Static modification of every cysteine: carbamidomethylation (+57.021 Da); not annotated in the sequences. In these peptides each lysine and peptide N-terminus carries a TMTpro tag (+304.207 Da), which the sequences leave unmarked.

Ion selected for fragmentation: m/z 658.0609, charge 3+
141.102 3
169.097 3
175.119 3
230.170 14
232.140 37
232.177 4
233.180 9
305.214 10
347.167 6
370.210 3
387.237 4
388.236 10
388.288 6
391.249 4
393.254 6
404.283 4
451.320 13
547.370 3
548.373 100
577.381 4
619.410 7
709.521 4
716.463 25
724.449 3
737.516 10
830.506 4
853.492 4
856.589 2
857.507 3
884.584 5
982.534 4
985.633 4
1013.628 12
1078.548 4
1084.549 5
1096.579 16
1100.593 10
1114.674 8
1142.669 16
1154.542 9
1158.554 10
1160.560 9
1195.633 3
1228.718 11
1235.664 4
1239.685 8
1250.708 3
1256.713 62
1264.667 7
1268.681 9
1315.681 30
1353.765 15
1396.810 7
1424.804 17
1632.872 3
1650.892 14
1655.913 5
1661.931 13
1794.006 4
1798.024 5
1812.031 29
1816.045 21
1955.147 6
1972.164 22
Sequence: KFEENPAPK (very high)
PTMs: only the fixed ones; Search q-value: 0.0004; Protein match: Eukaryotic translation initiation factor 4B (EIF4B, A0A9F2R388); Residues: 593-601; Measured neutral mass: 1971.161 Da; Residues whose order the peaks leave open: none
Fragment assignments:
451.320 y_1
548.373 y_2
619.410 y_3
716.463 y_4
830.506 y_5
1235.664 y_8
737.516 b_1
884.584 b_2
1013.628 b_3
1142.669 b_4
1256.713 b_5
1353.765 b_6
1424.804 b_7
1239.685 b_5-NH3
709.521 a_1
856.589 a_2
985.633 a_3
1114.674 a_4
1228.718 a_5
1396.810 a_7
1972.164 p
141.102 int PA-CO
169.097 int PA
305.214 whole tag

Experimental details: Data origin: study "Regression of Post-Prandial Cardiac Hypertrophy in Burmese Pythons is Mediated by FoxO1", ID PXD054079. The sample under study is from Python bivittatus. The study asks how post-prandial cardiac hypertrophy in Burmese pythons regresses during fasting after a meal. Python ventricular tissue from several feeding timepoints (2 pythons per timepoint, 2 preparations per ventricle) was profiled by TMT-based proteomics alongside transcriptomics, and FoxO1 function was tested in cultured cardiomyocytes treated with post-fed python plasma. Recorded for this sample: material: heart ventricle tissue; mixed: pooled feeding timepoints (TMT multiplex). Proteins were proteolysed with trypsin. Source instrument: Q Exactive HF-X. Fragments with a clear isotope pattern were recalculated as singly charged ions.